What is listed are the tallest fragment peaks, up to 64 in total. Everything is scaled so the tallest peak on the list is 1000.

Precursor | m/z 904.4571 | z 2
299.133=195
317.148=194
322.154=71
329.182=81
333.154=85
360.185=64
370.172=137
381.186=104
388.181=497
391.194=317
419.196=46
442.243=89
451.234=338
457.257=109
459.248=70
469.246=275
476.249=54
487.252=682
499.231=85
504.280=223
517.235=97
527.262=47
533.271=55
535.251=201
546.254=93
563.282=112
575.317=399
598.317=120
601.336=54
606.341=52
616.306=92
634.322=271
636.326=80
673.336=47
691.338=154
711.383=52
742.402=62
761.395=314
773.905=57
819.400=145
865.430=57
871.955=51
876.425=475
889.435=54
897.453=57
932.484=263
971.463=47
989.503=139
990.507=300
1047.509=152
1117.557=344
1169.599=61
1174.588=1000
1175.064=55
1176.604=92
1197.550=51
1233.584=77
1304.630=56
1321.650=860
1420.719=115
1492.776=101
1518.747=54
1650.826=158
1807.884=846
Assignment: ASSAAVFGQIDWAITDR, probability 99%
Mass error: +5.3 ppm | Explained intensity: 66% | Bonds covered: 12 of 16 | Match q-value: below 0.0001 | Protein match: Iron complex outermembrane recepter protein (SAMN05444388_113106, A0A1M5UDH3) | Residues: 500-516 | Order not shown by the fragments: A1-A4, D16-R17
Fragment ions:
299.133=195 [b4-H2O]
317.148=194 [b4]
322.154=71 [?]
329.182=81 [internal-SAAV]
333.154=85 [internal-FGQ]
360.185=64 [a5]
370.172=137 [b5-H2O]
381.186=104 [?]
388.181=497 [b5]
391.194=317 [y3]
419.196=46 [?]
442.243=89 [?]
451.234=338 [?]
457.257=109 [?]
459.248=70 [?]
469.246=275 [b6-H2O]
476.249=54 [?]
487.252=682 [b6]
499.231=85 [?]
504.280=223 [y4]
517.235=97 [?]
527.262=47 [?]
533.271=55 [?]
535.251=201 [?]
546.254=93 [?]
563.282=112 [?]
575.317=399 [y5]
598.317=120 [?]
601.336=54 [?]
606.341=52 [?]
616.306=92 [b7-H2O]
634.322=271 [b7]
636.326=80 [?]
673.336=47 [b8-H2O]
691.338=154 [b8]
711.383=52 [?]
742.402=62 [?]
761.395=314 [y6]
773.905=57 [?]
819.400=145 [b9]
865.430=57 [?]
871.955=51 [?]
876.425=475 [y7]
889.435=54 [?]
897.453=57 [?]
932.484=263 [b10]
971.463=47 [?]
989.503=139 [y8]
990.507=300 [?]
1047.509=152 [b11]
1117.557=344 [y9]
1169.599=61 [?]
1174.588=1000 [y10]
1175.064=55 [?]
1176.604=92 [?]
1197.550=51 [?]
1233.584=77 [b12]
1304.630=56 [b13]
1321.650=860 [y11]
1420.719=115 [y12]
1492.776=101 [?]
1518.747=54 [b15]
1650.826=158 [?]
1807.884=846 [?]

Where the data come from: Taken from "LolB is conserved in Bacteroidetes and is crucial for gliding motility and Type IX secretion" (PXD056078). The sample was sourced from Flavobacterium johnsoniae. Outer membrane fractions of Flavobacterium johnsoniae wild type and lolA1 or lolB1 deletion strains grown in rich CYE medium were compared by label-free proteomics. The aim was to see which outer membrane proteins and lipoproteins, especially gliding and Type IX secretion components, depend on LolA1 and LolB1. Membranes pelleted by ultracentrifugation, inner membrane solubilized with N-lauroylsarcosine; FASP trypsin digestion; nanoElute2 60 min gradient, C18 25 cm column; timsTOF Pro PASEF; PEAKS label-free quantification. Protein digestion was performed with trypsin. Instrument | timsTOF Pro.